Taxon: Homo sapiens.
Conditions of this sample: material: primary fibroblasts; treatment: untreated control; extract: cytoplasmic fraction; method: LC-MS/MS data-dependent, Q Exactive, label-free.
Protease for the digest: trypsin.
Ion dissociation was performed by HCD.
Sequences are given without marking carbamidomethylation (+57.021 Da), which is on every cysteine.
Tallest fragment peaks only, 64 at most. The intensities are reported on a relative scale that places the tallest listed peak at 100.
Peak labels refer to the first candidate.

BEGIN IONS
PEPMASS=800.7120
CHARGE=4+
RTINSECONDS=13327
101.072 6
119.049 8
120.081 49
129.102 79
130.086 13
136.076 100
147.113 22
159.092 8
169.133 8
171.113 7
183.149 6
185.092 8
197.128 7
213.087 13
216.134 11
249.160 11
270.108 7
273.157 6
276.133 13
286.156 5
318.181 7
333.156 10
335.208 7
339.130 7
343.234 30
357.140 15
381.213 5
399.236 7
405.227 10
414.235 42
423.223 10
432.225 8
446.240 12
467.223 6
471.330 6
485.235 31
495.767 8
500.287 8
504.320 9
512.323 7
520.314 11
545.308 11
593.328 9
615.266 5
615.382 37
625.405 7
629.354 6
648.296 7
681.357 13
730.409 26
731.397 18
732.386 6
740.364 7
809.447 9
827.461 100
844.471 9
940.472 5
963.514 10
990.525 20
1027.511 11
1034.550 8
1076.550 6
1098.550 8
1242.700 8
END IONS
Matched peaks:
- 147.113: y1
- 343.234: y3
- 471.330: y4
- 615.382: y6
- 730.409: y7
- 827.461: y8
- 414.235: y8^2
- 990.525: y9
- 495.767: y9^2
- 171.113: b2
- 318.181: b3
- 446.240: b4
- 545.308: b5
- 844.471: b7
- 1242.700: b11
- 129.102: y1-18
- 130.086: y1-17
- 809.447: y8-18
- 405.227: y8-18^2
- 169.133: int(PV-28)
- 185.092: int(PD-28)
- 197.128: int(PV)
- 213.087: int(PD)
- 216.134: int(SK)
- 270.108: int(PDG)
- 273.157: int(GSK)
- 276.133: int(FQ)
- 286.156: int(VW)
- 333.156: int(GFQ)
- 357.140: int(PDGS)
- 399.236: int(VWL)
- 432.225: int(GFQV)
- 485.235: int(PDGSK)
- 101.072: immonium Q
- 120.081: immonium F
- 136.076: immonium Y
- 159.092: immonium W
Peptide: LGFQVWLKNGVILSKLVNSLYPDGSKPVK, 99%
Modified residues: none; Molecular formula: C151H243N37O39; Calculated mass: 3198.8169 Da; Share of listed intensity explained: 78%; Protein's organism: Homo sapiens; Order taken from the database: L1-G2, W6-L7, K8-V11, I12-L20, G24-S25, P27-V28